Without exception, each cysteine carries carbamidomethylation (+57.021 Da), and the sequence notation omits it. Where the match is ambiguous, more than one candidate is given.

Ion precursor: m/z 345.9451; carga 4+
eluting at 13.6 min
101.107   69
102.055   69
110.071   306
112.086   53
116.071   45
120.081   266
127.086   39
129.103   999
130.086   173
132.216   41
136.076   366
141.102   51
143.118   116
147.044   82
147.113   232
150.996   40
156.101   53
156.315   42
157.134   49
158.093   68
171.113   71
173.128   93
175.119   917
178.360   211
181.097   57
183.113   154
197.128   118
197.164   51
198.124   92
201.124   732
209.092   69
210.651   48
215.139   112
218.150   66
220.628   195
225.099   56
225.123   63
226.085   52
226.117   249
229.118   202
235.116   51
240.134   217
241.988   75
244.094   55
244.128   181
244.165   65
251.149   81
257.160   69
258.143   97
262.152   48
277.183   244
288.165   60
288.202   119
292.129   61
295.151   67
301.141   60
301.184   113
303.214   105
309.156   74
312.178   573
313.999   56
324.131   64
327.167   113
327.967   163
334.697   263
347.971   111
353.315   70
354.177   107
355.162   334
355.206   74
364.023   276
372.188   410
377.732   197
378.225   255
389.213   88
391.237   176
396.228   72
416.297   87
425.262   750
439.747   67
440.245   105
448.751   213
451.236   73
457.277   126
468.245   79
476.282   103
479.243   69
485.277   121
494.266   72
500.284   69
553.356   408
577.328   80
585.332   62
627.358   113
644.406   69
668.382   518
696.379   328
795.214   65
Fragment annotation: 101.107 a(1), 102.055 immonium E, 110.071 immonium H, 112.086 immonium R-NH3, 158.093 y(1)-NH3, 175.119 y(1), 240.134 b(2)-H2O, 258.143 b(2), 277.183 y(4)²⁺, 295.151 y(2)-NH3, 312.178 y(2), 334.697 y(5)²⁺, 354.177 b(3)-H2O, 355.162 b(3)-NH3, 372.188 b(3), 391.237 y(6)²⁺, 425.262 y(3), 439.747 y(7)-H2O²⁺, 448.751 y(7)²⁺, 457.277 a(4), 468.245 b(4)-NH3, 485.277 b(4), 553.356 y(4), 668.382 y(5)
Match: KENIDLDKIHR (0.99)
Formula: C59H101N19O19
Monoisotopic mass: 1379.7521 Da
Share of listed intensity explained: 40%
Bond coverage: 9 of 10
Protein: Ribonucleoside-diphosphate reductase (VC_1256, Q9KSK0)
Position in protein: 14-24
Protein's organism: Vibrio cholerae
Observed mass: 1379.751 Da
Order not shown by the fragments: K1-E2

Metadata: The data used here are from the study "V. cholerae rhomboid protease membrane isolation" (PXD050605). The biological material was derived from Vibrio cholerae O1 biovar El Tor str. N16961. Cells lysed by French Press, membranes pelleted by ultracentrifugation, SDS-PAGE gel cut into 10 bands, in-gel trypsin digestion, nanoLC-MS/MS on Orbitrap Fusion Lumos, data-dependent acquisition. Conditions of this sample: strain: N16961; material: membrane fraction; fraction: gel band 10. Proteins were proteolysed with trypsin. MS used: Orbitrap Fusion Lumos.